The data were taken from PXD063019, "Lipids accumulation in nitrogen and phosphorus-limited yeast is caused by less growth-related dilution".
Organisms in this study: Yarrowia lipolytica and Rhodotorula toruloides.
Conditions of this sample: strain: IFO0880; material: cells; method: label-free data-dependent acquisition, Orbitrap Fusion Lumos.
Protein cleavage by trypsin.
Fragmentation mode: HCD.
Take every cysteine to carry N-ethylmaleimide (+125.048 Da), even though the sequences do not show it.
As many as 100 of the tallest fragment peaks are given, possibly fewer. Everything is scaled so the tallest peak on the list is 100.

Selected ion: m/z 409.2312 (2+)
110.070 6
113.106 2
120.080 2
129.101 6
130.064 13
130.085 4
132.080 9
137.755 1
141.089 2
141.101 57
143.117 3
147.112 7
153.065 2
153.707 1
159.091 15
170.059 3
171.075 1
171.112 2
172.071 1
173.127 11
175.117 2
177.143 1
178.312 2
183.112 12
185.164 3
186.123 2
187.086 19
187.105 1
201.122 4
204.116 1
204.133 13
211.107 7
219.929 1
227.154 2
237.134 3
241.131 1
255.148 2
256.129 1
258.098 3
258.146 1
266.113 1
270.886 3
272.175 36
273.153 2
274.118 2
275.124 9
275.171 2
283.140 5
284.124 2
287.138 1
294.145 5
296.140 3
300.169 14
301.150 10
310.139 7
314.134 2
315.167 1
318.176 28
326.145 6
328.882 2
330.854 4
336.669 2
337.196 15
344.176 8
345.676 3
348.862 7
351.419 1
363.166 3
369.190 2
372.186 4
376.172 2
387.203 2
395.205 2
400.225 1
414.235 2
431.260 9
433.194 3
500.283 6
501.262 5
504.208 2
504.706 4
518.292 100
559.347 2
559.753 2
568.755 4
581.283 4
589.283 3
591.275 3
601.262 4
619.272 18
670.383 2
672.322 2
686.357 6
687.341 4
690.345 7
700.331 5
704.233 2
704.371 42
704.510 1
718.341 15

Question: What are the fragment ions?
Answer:
m/z 147.112: y1 +K
m/z 204.133: y2 +G
m/z 318.176: y3 +N
m/z 431.260: y4 +L
m/z 518.292: y5 +S
m/z 704.371: y6 +W
m/z 300.169: b2 +LW
m/z 387.203: b3 +S
m/z 500.283: b4 +L
m/z 129.101: y1-H2O
m/z 130.085: y1-NH3
m/z 186.123: y2-H2O
m/z 187.105: y2-NH3
m/z 301.150: y3-NH3
m/z 414.235: y4-NH3
m/z 501.262: y5-NH3
m/z 686.357: y6-H2O
m/z 687.341: y6-NH3
m/z 344.176: y6-NH3^2
m/z 369.190: b3-H2O
m/z 272.175: a2
m/z 400.225: precursor-H2O^2
m/z 172.071: internal NG
m/z 173.127: internal SL-CO
m/z 183.112: internal SL-H2O
m/z 201.122: internal SL
m/z 274.118: internal WS
m/z 315.167: internal SLN
m/z 372.186: internal SLNG
m/z 159.091: imm. W

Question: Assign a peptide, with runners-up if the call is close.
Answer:
1. LWSLNGK [very strong, 99%]

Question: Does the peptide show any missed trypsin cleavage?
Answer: The peptide contains none.

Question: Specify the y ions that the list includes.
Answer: y1, y2, y3, y4, y5 and y6.

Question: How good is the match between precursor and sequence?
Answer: The deviation from the calculated m/z of 409.2320 is -1.9 ppm.

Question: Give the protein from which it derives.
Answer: TFIID and SAGA subunit (AAT19DRAFT_13475, A0A2T0AEN7, Rhodotorula toruloides), residues 507 to 513; it is shared, with other genes numbering 3.